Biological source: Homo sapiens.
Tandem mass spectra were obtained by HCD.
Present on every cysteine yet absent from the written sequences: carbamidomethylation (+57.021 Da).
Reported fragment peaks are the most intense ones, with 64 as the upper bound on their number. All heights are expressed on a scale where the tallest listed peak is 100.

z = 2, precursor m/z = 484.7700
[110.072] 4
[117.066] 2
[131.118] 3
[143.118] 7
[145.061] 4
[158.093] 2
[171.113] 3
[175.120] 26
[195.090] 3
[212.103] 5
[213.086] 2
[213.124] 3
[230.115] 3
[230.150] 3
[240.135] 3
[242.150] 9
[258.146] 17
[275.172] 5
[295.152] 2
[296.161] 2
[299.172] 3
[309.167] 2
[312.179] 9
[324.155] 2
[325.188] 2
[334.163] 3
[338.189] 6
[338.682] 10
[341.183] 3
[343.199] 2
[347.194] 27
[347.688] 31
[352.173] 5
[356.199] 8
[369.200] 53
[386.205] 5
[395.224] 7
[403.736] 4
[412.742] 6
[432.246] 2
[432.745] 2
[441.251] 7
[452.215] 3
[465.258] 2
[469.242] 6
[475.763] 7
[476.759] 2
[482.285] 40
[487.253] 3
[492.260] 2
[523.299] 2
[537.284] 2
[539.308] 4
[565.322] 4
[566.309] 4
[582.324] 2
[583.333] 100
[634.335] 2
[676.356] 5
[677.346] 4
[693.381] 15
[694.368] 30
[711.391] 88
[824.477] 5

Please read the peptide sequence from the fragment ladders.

The precursor ion at m/z 484.7700 carries charge 2+, so its neutral mass is 967.525 Da.

From the C-terminus, the y series, with water plus one proton (19.018) as its origin:
y1 175.120: +156.102 = R
y2 312.179: +137.059 = H
y3 369.200: +57.021 = G
y4 482.285: +113.085 = L/I
y5 583.333: +101.048 = T
y6 711.391: +128.058 = Q
y7 824.477: +113.086 = L/I
Delta mass, final y ion to intact peptide (MH+): 144.06 = maybe G + S; order not shown

b series, N-terminal end first, starting from the mass of a proton (1.007):
b2 145.061: +144.054 = maybe G + S; order not shown
b3 258.146: +113.085 = L/I
b4 386.205: +128.059 = Q
b5 487.253: +101.048 = T

Together the steps give (144.054 Da)LQTLGHR, with each open stretch written as its mass. L = Leu or Ile.

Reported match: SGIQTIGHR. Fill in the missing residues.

SG weighs 144.053, for the gap of 144.054.
Calculated mass 967.520 Da; observed 967.525 Da.

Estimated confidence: 0.99
Peak identities: imm. H 110.07, a2 117.07, internal GI-28 143.12, b2 145.06, y1-17 158.09, internal GI 171.11, y1 175.12, internal GH 195.09, internal QT-18 212.10, internal QT 230.12, a3 230.15, b3-18 240.14, internal IQ 242.15, b3 258.15, y2-17 295.15, internal GIQ 299.17, y2 312.18, internal IQT-18 325.19, internal IQT 343.20, y6-18^2 347.19, y6-17^2 347.69, y3-17 352.17, y6^2 356.20, y3 369.20, b4 386.21, y7-18^2 403.74, y7^2 412.74, y8-18^2 432.25, y8^2 441.25, y4-17 465.26, b5-18 469.24, parent-18^2 475.76, y4 482.29, b5 487.25, y5-18 565.32, y5-17 566.31, b6-18 582.32, y5 583.33, y6-18 693.38, y6-17 694.37, y6 711.39, y7 824.48